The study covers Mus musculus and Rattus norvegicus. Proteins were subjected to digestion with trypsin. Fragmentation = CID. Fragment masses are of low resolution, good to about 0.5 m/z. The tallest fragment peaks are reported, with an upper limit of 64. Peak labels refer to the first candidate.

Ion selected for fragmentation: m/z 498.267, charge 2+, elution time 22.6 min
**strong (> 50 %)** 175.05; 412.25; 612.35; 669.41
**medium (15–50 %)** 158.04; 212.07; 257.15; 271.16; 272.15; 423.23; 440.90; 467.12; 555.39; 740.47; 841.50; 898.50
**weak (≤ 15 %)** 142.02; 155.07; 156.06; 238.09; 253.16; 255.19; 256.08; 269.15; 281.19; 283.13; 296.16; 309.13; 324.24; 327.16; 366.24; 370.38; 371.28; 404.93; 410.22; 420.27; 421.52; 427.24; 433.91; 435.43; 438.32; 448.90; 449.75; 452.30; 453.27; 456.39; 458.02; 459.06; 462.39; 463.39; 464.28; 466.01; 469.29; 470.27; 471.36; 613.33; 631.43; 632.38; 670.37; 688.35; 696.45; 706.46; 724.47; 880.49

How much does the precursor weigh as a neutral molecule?
The neutral mass is 994.519 Da, from (m/z − 1.00728) × 2.

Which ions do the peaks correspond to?
y1 +R at 175.05, y2 +P at 272.15, y3 +V at 371.28, y5 +PS at 555.39, y6 +G at 612.35, y7 +G at 669.41, y8 +A at 740.47, y9 +T at 841.50, y10 +G at 898.50, b2 +PG at 155.07, b3 +T at 256.08, b4 +A at 327.16, b9 at 724.47, y1-NH3 at 158.04, y2-NH3 at 255.19, y9-H2O++ at 412.25, y10-H2O at 880.49, y10-H2O++ at 440.90, b3-H2O at 238.09, b4-H2O at 309.13, b5-H2O at 366.24, b6-H2O at 423.23, y6 M+1 at 613.33, y7 M+1 at 670.37

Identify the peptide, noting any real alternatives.
PGTAGGPSVPR
Certainty: secure, 99%

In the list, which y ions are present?
y1, y2, y3, y5, y6, y7, y8, y9 and y10.

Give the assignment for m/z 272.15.
Ion: y2. m/z: 272.15. Corresponds to the last 2 residues (PR), charge 1+.

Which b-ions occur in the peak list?
b2, b3, b4 and b9.

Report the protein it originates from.
Neurexophilin (Nxph4, G3X9N5, Mus musculus), residues 80 to 90.